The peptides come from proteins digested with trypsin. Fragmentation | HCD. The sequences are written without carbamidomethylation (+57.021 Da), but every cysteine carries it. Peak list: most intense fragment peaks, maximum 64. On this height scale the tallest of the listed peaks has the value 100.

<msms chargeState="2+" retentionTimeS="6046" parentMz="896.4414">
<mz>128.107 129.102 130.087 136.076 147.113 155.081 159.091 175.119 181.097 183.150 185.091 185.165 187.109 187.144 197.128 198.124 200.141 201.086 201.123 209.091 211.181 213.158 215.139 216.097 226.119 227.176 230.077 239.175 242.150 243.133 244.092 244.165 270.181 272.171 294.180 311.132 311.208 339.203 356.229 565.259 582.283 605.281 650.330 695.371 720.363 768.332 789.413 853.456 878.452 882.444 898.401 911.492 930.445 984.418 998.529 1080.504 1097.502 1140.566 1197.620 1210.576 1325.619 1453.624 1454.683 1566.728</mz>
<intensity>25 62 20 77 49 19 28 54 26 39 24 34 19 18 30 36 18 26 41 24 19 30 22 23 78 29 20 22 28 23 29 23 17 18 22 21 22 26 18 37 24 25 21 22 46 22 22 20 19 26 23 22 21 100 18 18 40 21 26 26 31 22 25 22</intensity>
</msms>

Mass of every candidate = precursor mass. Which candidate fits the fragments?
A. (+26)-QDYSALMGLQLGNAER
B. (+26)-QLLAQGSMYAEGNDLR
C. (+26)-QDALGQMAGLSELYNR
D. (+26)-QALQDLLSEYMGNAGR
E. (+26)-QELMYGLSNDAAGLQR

It is D, (+26)-QALQDLLSEYMGNAGR.

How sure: fairly confident
Ion assignments: 136.076 -> imm. Y; 155.081 -> b1; 175.119 -> y1; 198.124 -> a2; 209.091 -> b2-NH3; 226.119 -> b2; 311.208 -> a3; 339.203 -> b3; 565.259 -> b5-NH3; 582.283 -> b5; 605.281 -> y6; 695.371 -> b6; 768.332 -> y7; 878.452 -> b8-NH3; 984.418 -> y9; 1097.502 -> y10; 1210.576 -> y11; 1325.619 -> y12; 1566.728 -> y14